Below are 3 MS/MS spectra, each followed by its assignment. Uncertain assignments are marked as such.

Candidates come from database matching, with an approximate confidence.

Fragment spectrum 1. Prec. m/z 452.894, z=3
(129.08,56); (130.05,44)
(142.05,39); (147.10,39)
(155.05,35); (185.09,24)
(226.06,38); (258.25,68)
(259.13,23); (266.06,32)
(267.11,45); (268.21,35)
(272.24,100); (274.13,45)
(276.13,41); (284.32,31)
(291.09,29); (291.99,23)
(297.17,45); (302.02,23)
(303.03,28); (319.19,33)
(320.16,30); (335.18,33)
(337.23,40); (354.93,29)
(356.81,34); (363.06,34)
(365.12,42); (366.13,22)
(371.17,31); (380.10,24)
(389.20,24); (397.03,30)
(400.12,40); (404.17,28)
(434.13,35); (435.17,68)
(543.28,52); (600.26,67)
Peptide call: KHS(+79.97)PQVGPGLEK - 99%
Taxon: Mus musculus
Neutral mass: 1355.660 Da
Fragment assignments:
y1+ 147.10
y2+ 276.13
y3+ 389.20
y5+ 543.28
y6+ 600.26
y1-H2O+ 129.08
b3-H3PO4+ 335.18
b2+ or b4++ 266.06
b11+++ or y11-H2O+++ 404.17

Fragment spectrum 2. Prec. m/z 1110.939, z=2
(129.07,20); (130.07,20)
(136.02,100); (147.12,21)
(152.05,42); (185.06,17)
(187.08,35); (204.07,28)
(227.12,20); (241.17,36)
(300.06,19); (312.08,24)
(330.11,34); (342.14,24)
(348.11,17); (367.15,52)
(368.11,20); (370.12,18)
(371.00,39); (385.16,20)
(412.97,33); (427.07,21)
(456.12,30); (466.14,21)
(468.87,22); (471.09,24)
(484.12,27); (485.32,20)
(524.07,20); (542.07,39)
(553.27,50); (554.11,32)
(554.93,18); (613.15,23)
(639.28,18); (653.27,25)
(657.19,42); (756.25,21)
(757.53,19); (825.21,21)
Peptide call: ADSDLEDS(+79.97)PEDEADVSVYGK - 50%; or ADSDLEDSPEDEADVS(+79.97)VYGK - 35%; or ADS(+79.97)DLEDSPEDEADVSVYGK - 5%
Too few site-determining ions to place the modification firmly.
Taxon: Mus musculus
Neutral mass: 2219.863 Da
Fragment assignments for the first candidate:
y1+ 147.12
y2+ 204.07
y3+ 367.15
y4+ 466.14
y5+ 553.27
y10++ 542.07
b2+ 187.08
y1-H2O+ 129.07
y1-NH3+ 130.07
b4-H2O+ 371.00
b5-H2O+ 484.12
b6-H2O+ 613.15
immonium Y 136.02

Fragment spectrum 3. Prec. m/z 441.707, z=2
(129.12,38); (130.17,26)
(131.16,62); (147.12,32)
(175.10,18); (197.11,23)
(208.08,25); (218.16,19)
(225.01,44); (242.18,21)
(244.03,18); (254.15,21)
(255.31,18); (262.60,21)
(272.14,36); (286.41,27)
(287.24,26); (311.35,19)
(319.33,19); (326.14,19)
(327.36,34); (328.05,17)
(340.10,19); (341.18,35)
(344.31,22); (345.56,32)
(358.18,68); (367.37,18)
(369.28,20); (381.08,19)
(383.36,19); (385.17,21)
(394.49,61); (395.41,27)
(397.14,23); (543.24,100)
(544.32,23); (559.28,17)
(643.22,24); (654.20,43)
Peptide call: LQGQAS(+79.97)AK - 99%
Taxon: Mus musculus
Neutral mass: 881.399 Da
Fragment assignments:
y1+ 147.12
y2+ 218.16
y3+ 385.17
b2+ 242.18
y1-H2O+ 129.12
y4-H3PO4+ 358.18
y6-H3PO4+ 543.24
y6-H3PO4++ 272.14
y6-H3PO4+ M+1 544.32

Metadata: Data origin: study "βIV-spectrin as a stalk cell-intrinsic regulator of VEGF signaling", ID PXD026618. The specimen is from Mus musculus. The study asks how the cytoskeletal protein betaIV-spectrin regulates sprouting angiogenesis and VEGF receptor 2 signaling. Proteomes and phosphoproteomes of control and betaIV-spectrin knockdown (shRNA) mouse embryonic endothelial cells were compared by label-free LC-MS/MS. Instrument for these spectra: Orbitrap Fusion Lumos. Fragments were measured at unit resolution, so match them within 0.5 m/z.